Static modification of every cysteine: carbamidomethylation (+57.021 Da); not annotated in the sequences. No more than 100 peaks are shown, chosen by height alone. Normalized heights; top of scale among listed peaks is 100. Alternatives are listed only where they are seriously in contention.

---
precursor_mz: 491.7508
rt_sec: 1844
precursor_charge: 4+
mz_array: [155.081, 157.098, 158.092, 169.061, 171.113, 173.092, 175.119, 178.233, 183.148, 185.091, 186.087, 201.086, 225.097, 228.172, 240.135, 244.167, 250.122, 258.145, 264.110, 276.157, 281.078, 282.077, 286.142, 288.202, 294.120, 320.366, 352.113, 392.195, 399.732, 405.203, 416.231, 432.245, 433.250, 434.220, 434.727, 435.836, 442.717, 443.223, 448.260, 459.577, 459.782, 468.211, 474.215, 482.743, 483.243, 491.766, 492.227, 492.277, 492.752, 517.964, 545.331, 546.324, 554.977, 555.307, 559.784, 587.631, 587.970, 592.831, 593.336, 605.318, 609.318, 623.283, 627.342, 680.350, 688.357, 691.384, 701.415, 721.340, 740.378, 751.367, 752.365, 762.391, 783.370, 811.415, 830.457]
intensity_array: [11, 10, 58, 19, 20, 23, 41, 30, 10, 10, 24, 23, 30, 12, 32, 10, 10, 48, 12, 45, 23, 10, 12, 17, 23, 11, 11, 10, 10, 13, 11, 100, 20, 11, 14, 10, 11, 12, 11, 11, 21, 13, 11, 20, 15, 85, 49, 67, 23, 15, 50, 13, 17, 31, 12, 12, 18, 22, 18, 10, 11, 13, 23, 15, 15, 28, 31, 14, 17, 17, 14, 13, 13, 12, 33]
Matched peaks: y2 at 276.157, y4 at 432.245, y5 at 545.331, y7 at 701.415, y8 at 830.457, y11^2 at 592.831, y13^2 at 740.378, b2 at 186.087, y2-18 at 258.145, y12-98^2 at 627.342, y13-98^2 at 691.384, b2-17 at 169.061, b5-17 at 468.211, b11-18^2 at 623.283, a2 at 158.092, int. EGV at 286.142, y4 iso1 at 433.250, y11^2 iso1 at 593.336
Sequence: NAEAVKS[Phospho]PEKEGVLGVEK 99%
Monoisotopic mass: 1962.9663 Da; Error: +3.9 ppm; Bond coverage: 8 of 17; Precursor neutral mass: 1962.974 Da; Order not shown by the fragments: N1-A2, E3-V5, K6-S7, P8-K10, G12-V13, G15-V16, E17-K18

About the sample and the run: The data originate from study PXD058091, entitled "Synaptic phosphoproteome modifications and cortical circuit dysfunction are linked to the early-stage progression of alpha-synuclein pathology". Sample: Mus musculus. Cortex homogenized in ammonium bicarbonate with inhibitors, acetone precipitated, reduced/alkylated (iodoethanol), barocycler trypsin digestion, C18 desalting, PolyMAC phosphopeptide enrichment; nanoLC C18 160-min gradient, Orbitrap Fusion Lumos DDA HCD. Sample conditions: strain: C57; material: sensorimotor cortex homogenate; treatment: monomeric alpha-synuclein (control); time: 3 months post-injection; extract: phosphopeptide enrichment (PolyMAC). Protease for the digest: trypsin. Instrument and fragmentation method: Orbitrap Fusion Lumos, HCD.